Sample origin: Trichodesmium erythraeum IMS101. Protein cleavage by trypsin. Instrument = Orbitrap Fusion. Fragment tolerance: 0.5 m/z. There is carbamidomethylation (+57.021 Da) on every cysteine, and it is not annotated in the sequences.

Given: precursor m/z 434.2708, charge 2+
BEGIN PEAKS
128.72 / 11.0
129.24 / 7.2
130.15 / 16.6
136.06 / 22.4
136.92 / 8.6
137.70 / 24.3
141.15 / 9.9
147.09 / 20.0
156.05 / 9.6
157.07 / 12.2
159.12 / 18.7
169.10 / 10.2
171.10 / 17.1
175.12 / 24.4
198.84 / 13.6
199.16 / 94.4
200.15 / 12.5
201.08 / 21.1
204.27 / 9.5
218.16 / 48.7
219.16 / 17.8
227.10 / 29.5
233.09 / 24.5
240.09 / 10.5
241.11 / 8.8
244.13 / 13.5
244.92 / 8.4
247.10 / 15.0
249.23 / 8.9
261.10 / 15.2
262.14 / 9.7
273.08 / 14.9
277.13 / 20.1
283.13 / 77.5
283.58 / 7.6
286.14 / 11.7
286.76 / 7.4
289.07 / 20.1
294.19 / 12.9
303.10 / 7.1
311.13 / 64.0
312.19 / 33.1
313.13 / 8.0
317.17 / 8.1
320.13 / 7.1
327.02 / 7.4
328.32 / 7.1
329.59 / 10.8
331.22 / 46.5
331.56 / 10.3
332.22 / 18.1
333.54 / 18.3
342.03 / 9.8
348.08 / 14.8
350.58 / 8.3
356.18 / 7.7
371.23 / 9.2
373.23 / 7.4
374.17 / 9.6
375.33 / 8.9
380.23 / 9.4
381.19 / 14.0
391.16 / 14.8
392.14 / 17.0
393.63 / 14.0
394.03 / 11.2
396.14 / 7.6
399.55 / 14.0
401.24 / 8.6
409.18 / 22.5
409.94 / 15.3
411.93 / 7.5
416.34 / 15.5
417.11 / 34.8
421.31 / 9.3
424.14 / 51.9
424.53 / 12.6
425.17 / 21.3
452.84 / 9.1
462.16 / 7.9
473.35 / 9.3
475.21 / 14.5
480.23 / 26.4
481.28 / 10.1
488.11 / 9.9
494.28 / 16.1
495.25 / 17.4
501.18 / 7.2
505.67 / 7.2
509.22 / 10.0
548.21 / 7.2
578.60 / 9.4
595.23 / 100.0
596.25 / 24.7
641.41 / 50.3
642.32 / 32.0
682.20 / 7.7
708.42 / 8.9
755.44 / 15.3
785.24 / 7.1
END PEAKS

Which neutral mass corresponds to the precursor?
First m/z − 1.00728, then × 2: 866.527 Da.

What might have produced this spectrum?
LLFYLAK - almost certain, 99%

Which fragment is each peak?
y1 at 147.09, y2 at 218.16, y3 at 331.22, y4 at 494.28, y5 at 641.41, b2 at 227.10, b3 at 374.17, y2-NH3 at 201.08, b3-H2O at 356.18, a2 at 199.16, imm. Y at 136.06

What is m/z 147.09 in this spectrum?
The ion observed at m/z 147.09 is y1. It represents the last residue (K), charge 1+.

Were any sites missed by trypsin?
No missed sites.

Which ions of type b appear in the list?
b2 and b3.